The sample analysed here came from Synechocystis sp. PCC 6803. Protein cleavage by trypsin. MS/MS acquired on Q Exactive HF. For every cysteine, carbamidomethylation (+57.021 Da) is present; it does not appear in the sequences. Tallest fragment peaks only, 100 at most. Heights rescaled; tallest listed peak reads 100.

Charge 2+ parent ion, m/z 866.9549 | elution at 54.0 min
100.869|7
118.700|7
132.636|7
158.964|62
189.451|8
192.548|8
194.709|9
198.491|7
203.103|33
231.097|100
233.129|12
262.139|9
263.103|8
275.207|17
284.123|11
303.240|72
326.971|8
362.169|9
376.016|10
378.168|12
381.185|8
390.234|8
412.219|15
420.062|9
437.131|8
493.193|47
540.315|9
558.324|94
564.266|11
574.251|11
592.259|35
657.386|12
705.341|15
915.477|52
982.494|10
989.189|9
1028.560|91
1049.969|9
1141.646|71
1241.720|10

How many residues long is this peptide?
It has 15 residues.

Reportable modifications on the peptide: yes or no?
No.

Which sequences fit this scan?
{"TEFDVILEEVPADKK": "99%"}

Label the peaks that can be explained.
{"275.207": "y2", "390.234": "y3", "558.324": "y5", "657.386": "y6", "915.477": "y8", "1028.560": "y9", "1141.646": "y10", "231.097": "b2", "378.168": "b3", "493.193": "b4", "592.259": "b5", "705.341": "b6", "540.315": "y5-H2O", "574.251": "b5-H2O", "203.103": "a2", "564.266": "a5", "263.103": "internal FD", "284.123": "internal PAD", "362.169": "internal FDV", "412.219": "internal PADK"}